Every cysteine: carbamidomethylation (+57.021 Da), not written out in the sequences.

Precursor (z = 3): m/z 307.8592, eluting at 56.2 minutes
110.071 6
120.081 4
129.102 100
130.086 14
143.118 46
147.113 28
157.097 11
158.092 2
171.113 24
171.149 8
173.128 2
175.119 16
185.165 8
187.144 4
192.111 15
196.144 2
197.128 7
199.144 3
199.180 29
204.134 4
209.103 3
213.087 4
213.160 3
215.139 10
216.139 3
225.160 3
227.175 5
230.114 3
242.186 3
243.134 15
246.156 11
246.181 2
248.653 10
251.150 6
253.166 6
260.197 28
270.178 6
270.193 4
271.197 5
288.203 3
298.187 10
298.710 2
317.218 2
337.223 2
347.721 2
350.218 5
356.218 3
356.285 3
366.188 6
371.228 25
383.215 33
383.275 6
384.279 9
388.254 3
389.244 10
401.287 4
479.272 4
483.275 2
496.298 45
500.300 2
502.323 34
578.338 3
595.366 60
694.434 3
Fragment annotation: [(175.119, "y1"), (246.156, "y2"), (383.215, "y3"), (192.111, "y3++"), (496.298, "y4"), (248.653, "y4++"), (595.366, "y5"), (298.187, "y5++"), (694.434, "y6"), (347.721, "y6++"), (157.097, "b2"), (158.092, "y1-NH3"), (366.188, "y3-NH3"), (479.272, "y4-NH3"), (578.338, "y5-NH3"), (129.102, "a2"), (143.118, "int(VA-CO)"), (171.113, "int(VA)"), (171.149, "int(VV-CO)"), (185.165, "int(VI-CO)"), (199.144, "int(VV)"), (209.103, "int(HA)"), (213.160, "int(VI)"), (251.150, "int(IH)"), (350.218, "int(VIH)"), (110.071, "imm(H)")]
Top candidate: GVAVVIHAR
Estimated probability: 75%
Other candidates: GVAVVLHAR - 25%

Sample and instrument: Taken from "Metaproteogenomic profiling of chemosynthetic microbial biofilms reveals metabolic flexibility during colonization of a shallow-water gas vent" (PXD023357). Experimental condition: organism: microbial mat metagenome (Epsilon- and Gammaproteobacteria); material: filamentous microbial biofilm; setting: shallow-water marine gas vent, about 3 m depth; extract: total protein, Laemmli buffer and urea, in-gel trypsin digest; method: label-free nanoLC-MS/MS, C18, Q Exactive HF, data-dependent acquisition. Digestion enzyme: trypsin.